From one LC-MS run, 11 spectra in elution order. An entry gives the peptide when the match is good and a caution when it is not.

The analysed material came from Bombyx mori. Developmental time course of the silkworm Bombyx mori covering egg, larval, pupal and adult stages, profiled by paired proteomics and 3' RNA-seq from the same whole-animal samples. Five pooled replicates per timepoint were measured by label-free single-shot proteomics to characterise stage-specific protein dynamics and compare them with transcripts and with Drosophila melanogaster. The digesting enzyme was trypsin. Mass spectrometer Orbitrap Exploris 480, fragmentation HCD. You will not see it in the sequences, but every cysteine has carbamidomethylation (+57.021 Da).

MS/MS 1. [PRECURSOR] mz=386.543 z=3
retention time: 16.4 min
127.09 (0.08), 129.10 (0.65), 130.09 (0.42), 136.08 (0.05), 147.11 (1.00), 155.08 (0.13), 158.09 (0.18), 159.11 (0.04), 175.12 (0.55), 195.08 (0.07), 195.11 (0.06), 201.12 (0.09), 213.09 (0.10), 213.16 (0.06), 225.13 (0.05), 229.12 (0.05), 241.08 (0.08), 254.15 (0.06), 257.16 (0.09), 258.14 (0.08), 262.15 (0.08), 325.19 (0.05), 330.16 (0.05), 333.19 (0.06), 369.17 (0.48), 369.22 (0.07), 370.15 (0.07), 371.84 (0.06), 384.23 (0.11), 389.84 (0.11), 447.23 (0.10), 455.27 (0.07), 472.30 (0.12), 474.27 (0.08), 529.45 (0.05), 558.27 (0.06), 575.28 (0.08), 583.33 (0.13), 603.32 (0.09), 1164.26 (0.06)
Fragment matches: {"127.09": "b2-17(2+)", "158.09": "y1-17", "175.12": "y1", "262.15": "y2", "333.19": "y3", "384.23": "b3", "447.23": "y4", "455.27": "b4", "575.28": "y5", "583.33": "b5"}
Potential peptides:
* RLNAQQNASR (0.98)
Matched intensity: 25%
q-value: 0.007
Residues the ladder does not order: R1-N3

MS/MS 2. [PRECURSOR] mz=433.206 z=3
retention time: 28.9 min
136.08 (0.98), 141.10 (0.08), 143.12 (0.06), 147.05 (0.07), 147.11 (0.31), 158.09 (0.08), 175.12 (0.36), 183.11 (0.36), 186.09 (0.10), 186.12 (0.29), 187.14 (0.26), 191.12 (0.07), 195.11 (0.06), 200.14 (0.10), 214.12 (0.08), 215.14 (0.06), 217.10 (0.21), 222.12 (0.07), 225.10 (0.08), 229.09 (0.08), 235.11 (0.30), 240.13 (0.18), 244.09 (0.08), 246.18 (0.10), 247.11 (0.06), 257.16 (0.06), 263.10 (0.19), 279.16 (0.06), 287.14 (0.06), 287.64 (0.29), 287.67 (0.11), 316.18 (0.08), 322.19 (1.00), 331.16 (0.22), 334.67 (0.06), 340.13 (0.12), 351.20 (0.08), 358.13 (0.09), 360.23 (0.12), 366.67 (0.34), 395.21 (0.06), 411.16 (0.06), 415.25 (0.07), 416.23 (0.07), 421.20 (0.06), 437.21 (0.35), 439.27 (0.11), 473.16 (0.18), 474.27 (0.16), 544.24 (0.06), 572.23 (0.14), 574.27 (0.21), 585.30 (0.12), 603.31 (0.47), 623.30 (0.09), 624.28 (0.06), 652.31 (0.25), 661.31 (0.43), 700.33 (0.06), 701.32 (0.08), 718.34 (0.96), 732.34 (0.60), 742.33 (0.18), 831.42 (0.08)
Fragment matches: no ion series assigned
Potential peptides: no peptide assigned

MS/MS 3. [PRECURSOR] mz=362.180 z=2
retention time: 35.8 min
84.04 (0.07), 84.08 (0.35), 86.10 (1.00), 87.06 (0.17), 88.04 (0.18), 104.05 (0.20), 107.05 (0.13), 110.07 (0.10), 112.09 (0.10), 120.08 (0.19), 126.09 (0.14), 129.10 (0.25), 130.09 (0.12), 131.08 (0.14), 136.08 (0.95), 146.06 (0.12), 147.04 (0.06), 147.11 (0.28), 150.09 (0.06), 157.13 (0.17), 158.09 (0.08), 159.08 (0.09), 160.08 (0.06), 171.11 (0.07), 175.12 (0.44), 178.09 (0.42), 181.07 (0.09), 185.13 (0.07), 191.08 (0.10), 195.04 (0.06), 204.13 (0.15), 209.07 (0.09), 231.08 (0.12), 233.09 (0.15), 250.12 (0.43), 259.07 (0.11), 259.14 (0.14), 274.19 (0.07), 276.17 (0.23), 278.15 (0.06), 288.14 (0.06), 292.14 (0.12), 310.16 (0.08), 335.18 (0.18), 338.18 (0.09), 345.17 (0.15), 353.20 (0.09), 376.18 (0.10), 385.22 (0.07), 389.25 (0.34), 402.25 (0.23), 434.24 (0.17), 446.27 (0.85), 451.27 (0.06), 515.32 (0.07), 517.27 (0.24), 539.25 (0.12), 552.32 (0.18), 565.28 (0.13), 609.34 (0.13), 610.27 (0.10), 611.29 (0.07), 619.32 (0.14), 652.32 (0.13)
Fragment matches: {"84.08": "imm(K-17)", "104.05": "imm(M)", "129.10": "y1-18", "130.09": "y1-17", "131.08": "a2", "147.11": "y1", "159.08": "b2", "278.15": "y2", "335.18": "y3", "434.24": "y4", "565.28": "y5", "652.32": "y6"}
Potential peptides:
* ASMVGMK (0.90)
Matched intensity: 18%
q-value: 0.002
Residues the ladder does not order: none

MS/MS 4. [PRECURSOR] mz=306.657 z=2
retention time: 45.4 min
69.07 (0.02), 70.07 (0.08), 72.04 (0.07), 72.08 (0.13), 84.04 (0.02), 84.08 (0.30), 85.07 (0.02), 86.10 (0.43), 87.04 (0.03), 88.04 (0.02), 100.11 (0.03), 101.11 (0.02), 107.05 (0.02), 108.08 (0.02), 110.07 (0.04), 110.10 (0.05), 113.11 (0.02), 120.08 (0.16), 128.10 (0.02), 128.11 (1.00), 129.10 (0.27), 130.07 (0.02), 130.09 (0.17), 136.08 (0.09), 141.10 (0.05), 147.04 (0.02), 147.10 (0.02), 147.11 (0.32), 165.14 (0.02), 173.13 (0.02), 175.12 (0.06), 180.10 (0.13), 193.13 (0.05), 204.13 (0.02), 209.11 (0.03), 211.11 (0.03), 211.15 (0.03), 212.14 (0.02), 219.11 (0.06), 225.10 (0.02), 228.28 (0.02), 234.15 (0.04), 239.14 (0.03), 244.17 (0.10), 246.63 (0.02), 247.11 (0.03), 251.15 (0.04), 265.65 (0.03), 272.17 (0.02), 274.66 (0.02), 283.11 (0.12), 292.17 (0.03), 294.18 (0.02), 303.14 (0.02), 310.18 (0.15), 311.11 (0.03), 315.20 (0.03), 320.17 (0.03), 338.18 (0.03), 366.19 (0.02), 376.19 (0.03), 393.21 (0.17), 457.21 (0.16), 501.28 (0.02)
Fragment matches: no ion series assigned
Potential peptides: none found

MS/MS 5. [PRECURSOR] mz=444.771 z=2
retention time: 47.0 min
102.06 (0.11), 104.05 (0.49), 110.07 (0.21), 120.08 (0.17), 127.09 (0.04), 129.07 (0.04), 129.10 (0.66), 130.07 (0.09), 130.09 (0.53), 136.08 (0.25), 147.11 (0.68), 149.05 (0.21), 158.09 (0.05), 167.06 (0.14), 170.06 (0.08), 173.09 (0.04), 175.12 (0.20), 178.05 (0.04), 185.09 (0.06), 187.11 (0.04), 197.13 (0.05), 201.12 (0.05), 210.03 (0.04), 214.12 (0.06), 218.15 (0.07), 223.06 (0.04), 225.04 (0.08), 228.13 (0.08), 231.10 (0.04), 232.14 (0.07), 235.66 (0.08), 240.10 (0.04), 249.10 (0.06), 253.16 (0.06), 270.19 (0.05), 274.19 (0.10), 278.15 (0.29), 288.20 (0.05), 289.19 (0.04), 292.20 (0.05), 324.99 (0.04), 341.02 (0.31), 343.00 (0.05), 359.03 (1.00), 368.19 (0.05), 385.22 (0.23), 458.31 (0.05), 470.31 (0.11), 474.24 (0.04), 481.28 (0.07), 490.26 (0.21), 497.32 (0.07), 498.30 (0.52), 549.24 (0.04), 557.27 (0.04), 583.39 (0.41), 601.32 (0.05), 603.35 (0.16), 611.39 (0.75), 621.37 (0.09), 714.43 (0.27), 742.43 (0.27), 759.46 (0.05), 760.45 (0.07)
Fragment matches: {"104.05": "imm(M)", "129.10": "y1-18", "130.09": "y1-17", "147.11": "y1", "253.16": "b2-17", "270.19": "b2", "278.15": "y2", "368.19": "b3-17", "385.22": "b3", "470.31": "a4", "481.28": "b4-17", "498.30": "b4", "583.39": "a5", "611.39": "b5", "714.43": "a6", "742.43": "b6"}
Potential peptides:
* IRDIIMK (0.75)

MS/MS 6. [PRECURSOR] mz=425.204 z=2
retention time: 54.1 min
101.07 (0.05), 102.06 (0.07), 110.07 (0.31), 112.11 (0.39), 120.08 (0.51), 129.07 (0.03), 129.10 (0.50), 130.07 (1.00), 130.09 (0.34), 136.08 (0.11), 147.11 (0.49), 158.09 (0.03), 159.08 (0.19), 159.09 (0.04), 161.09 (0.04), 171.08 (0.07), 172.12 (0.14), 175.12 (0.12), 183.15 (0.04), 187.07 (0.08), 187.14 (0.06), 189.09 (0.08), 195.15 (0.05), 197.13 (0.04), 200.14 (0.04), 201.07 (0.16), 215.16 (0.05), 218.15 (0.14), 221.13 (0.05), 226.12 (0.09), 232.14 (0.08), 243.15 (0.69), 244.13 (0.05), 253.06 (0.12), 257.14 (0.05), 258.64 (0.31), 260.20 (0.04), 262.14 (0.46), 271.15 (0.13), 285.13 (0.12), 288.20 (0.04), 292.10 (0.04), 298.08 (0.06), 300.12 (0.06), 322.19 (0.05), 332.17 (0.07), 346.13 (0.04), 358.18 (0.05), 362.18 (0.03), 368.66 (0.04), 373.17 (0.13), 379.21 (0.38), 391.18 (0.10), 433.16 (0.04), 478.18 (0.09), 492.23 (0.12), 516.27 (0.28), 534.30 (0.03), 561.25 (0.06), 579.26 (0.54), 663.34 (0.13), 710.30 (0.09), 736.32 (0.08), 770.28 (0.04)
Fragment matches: {"110.07": "imm(H)", "120.08": "imm(F)", "158.09": "y1-17", "159.08": "a2", "175.12": "y1", "187.07": "b2", "232.14": "y2", "258.64": "y4(2+)", "332.17": "y5(2+)", "362.18": "y3-17", "379.21": "y3", "516.27": "y4", "663.34": "y5"}
Potential peptides:
* DAFHFGR (0.75)

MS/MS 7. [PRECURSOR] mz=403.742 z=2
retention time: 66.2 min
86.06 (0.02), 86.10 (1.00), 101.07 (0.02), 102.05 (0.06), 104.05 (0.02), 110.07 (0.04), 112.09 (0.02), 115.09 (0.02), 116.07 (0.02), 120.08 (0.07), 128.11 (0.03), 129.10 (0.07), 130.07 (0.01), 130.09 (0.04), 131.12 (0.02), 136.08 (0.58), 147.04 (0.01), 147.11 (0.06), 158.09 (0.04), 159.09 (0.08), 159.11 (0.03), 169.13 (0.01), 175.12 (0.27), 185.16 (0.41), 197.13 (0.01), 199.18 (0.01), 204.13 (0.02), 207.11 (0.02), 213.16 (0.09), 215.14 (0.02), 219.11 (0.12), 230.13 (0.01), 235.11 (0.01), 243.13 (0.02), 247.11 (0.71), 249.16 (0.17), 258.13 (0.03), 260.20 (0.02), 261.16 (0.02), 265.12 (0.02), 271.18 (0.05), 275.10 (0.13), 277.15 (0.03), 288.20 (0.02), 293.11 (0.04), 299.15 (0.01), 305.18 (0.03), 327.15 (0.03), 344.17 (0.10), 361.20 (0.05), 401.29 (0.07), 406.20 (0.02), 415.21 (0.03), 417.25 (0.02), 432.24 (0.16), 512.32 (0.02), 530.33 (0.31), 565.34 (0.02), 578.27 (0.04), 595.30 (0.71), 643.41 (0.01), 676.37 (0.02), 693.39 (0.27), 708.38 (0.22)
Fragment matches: {"86.10": "imm(L/I)", "101.07": "imm(Q)", "120.08": "imm(F)", "129.10": "y1-18", "130.09": "y1-17", "147.11": "y1", "204.13": "y2", "305.18": "y3", "565.34": "y5", "693.39": "y6"}
Potential peptides:
* LQFLTGK (0.35)
* ITYKPGK (0.35)
Different peptides fit this precursor.

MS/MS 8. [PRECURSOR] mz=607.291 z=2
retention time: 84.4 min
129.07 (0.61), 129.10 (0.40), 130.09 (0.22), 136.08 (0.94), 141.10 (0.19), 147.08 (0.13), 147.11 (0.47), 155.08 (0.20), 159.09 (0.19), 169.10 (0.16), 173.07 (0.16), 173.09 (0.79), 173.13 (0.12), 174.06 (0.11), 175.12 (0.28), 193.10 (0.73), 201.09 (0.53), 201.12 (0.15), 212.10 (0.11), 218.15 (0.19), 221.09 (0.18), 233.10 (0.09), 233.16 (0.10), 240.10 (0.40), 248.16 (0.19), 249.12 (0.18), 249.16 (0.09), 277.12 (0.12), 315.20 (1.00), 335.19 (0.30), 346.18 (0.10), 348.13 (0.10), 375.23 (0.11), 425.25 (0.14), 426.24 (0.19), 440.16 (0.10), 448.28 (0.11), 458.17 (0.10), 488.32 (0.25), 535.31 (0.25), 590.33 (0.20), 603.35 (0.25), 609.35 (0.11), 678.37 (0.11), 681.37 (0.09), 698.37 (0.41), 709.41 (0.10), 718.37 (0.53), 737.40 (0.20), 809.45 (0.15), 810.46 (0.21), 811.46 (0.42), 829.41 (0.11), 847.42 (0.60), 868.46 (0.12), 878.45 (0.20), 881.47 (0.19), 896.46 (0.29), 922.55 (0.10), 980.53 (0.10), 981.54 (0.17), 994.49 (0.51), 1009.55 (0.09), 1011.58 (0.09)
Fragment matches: no ion series assigned
Potential peptides: not identified

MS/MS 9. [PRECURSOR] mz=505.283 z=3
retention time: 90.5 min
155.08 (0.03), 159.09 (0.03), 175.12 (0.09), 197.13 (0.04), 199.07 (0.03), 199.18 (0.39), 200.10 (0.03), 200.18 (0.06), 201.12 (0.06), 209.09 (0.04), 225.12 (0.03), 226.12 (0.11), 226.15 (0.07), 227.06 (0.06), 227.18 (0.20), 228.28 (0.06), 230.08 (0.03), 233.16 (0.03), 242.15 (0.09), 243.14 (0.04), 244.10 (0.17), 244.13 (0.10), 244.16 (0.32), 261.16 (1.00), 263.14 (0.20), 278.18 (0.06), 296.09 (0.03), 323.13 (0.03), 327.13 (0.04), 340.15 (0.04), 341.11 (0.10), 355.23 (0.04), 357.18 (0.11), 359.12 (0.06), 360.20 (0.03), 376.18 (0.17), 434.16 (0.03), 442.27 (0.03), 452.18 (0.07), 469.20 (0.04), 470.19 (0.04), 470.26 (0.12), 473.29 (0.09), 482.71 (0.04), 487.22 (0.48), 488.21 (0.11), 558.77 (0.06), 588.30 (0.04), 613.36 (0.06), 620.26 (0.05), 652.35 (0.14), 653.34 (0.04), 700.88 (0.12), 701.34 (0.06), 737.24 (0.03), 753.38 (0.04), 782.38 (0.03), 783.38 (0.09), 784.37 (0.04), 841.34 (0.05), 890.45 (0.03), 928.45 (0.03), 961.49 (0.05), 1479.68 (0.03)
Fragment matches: {"159.09": "imm(W)", "175.12": "y1", "360.20": "y3", "376.18": "y6(2+)", "473.29": "y4", "588.30": "y5", "652.35": "y10(2+)", "700.88": "y11(2+)", "961.49": "y8"}
Potential peptides:
* LPWRPLYDLGQR (0.75)

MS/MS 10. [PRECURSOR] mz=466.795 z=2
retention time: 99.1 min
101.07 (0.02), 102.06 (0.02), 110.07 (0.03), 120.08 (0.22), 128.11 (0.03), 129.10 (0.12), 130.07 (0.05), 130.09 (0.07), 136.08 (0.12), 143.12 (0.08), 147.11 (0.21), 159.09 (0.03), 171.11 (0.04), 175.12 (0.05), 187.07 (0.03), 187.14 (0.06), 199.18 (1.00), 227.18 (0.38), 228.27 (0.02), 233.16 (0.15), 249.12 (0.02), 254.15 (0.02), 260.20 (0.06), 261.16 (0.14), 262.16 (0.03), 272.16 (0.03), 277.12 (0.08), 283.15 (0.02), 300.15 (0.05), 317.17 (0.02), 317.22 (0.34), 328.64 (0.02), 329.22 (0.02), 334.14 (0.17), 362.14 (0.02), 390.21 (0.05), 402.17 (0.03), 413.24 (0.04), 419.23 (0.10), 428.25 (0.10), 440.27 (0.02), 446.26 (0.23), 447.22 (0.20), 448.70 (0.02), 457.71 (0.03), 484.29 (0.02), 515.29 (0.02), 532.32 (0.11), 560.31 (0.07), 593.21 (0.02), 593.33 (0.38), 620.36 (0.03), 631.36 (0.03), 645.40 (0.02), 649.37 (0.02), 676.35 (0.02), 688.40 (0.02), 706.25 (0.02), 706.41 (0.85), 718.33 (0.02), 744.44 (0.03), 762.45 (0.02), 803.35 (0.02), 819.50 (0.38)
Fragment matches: {"102.06": "imm(E)", "120.08": "imm(F)", "129.10": "y1-18", "130.09": "y1-17", "143.12": "int. GI-28", "147.11": "y1", "171.11": "int. GI", "187.07": "int. EG", "199.18": "a2", "227.18": "b2", "233.16": "int. LF-28", "249.12": "int. FE-28", "260.20": "y2", "261.16": "int. LF", "277.12": "int. FE", "300.15": "int. EGI", "317.22": "y3", "334.14": "int. FEG", "390.21": "int. LFE", "428.25": "y4-18", "446.26": "y4", "447.22": "int. LFEG", "593.33": "y5", "688.40": "y6-18", "706.41": "y6", "819.50": "y7"}
Potential peptides:
* ILLFEGIK (0.99)
Matched intensity: 81%
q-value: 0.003
Residues the ladder does not order: none

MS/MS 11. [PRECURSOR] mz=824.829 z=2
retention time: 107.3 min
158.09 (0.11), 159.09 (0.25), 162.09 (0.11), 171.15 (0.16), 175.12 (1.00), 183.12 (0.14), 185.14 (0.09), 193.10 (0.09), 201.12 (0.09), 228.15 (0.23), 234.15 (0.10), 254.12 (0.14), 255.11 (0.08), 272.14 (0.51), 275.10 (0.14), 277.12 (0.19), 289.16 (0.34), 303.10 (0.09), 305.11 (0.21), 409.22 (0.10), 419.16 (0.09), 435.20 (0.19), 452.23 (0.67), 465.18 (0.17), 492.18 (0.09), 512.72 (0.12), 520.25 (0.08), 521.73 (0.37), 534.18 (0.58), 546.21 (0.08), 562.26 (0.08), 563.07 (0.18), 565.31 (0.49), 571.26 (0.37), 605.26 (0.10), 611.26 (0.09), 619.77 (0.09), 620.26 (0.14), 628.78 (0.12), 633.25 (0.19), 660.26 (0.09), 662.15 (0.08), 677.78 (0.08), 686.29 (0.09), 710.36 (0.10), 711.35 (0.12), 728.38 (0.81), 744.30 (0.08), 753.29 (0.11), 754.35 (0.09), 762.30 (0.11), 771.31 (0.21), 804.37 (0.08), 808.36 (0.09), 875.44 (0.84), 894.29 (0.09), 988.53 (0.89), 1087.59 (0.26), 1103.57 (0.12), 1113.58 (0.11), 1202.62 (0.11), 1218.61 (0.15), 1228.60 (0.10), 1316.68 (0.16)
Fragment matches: no ion series assigned
Potential peptides: none found